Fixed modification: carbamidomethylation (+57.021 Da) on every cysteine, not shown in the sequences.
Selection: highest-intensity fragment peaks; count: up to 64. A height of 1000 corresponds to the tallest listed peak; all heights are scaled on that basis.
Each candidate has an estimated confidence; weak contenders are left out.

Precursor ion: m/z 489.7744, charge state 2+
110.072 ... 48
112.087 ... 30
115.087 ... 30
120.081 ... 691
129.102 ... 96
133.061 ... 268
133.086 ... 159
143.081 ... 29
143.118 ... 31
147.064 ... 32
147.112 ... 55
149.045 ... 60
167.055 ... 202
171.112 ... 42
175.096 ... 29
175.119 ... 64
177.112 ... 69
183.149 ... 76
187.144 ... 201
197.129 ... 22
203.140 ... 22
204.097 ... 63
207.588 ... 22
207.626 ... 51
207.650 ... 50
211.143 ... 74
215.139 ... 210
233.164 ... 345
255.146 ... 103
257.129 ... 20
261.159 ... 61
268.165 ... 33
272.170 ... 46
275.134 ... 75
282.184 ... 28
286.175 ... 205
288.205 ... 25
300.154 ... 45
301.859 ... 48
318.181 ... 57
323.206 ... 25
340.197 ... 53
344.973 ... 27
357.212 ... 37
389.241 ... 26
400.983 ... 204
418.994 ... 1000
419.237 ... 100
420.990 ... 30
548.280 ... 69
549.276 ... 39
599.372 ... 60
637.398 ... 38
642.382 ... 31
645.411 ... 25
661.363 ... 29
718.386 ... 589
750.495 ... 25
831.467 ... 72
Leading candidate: FLGLEFPR, firm
Modified residues: none
Molecular formula: C48H71N11O11
Calculated monoisotopic mass: 977.5335 Da
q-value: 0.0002
Annotated peaks: 120.081 is imm F, 718.386 is y6, 233.164 is a2, 255.146 is y2-NH3, 419.237 is y3, 831.467 is y7, 548.280 is y4, 175.119 is y1, 261.159 is b2, 318.181 is b3, 272.170 is y2, 300.154 is int(GLE), 112.087 is imm R-NH3, 661.363 is y5

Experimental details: Digest: trypsin. Instrument used: Q Exactive. Fragmentation used: HCD.